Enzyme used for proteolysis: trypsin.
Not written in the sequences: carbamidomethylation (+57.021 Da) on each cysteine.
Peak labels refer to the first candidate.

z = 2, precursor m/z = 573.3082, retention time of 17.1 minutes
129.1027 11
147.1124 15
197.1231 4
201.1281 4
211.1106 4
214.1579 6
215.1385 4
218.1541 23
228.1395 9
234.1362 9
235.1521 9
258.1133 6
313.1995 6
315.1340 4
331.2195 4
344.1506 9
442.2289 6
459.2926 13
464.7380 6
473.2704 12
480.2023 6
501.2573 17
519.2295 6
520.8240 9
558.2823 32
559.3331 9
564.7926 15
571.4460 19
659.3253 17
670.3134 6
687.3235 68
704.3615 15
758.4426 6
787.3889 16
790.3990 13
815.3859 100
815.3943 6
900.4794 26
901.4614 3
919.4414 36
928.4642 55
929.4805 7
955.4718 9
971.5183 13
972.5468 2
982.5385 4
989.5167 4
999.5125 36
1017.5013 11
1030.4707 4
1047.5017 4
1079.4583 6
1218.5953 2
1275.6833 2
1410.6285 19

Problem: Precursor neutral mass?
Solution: Taking the proton mass 1.00728 off the m/z and then multiplying by 2 gives 1144.602 Da.

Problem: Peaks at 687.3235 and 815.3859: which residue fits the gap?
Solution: gap=128.0624; residue=glutamine (Q); residue mass=128.0586

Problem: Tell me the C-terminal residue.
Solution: The residue is lysine (K).

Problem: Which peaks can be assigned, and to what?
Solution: 129.10 (y1-H2O) | 147.11 (y1) | 218.15 (y2) | 442.23 (internal-EQLA) | 459.29 (y4) | 464.74 (b8++) | 501.26 (b4) | 558.28 (b5) | 564.79 (p-NH3++) | 687.32 (b6) | 758.44 (y7) | 787.39 (a7) | 815.39 (b7) | 900.48 (a8) | 901.46 (y8-NH3) | 928.46 (b8) | 989.52 (y9) | 999.51 (b9)

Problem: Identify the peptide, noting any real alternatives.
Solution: RACLGEQLAK
Probability correct: 99%

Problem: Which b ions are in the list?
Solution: b4, b5, b6, b7, b8 and b9.